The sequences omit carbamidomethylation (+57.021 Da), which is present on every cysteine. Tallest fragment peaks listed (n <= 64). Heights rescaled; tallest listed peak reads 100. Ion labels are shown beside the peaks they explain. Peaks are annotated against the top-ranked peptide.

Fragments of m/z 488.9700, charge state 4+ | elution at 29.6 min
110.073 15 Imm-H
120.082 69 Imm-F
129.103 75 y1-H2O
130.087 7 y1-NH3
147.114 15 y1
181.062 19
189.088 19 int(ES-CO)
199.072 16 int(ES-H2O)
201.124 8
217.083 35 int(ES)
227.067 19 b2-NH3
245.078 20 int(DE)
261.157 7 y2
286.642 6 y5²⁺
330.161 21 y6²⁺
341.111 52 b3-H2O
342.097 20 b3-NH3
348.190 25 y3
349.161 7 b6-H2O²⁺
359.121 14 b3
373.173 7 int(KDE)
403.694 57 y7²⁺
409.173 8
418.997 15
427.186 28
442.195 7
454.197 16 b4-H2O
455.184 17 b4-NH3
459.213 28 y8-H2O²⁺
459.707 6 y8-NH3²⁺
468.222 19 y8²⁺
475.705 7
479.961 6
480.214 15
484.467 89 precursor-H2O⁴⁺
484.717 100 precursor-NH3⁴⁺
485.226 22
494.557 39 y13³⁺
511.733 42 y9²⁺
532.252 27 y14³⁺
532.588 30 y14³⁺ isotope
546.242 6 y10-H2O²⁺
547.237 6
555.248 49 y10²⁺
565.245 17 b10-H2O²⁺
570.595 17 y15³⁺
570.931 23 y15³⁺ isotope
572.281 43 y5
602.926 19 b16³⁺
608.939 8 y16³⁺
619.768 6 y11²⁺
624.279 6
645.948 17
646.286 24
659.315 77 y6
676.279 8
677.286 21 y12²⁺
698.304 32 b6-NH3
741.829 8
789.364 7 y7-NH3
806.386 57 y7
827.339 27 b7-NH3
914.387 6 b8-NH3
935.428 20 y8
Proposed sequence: QDDIKDESSEFSSHSNK - secure
Formula: C79H121N23O35; Calculated mass: 1951.8395 Da; Neutral mass: 1951.851 Da

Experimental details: Sample origin: Homo sapiens. Protease for the digest: trypsin. The fragments were produced by HCD.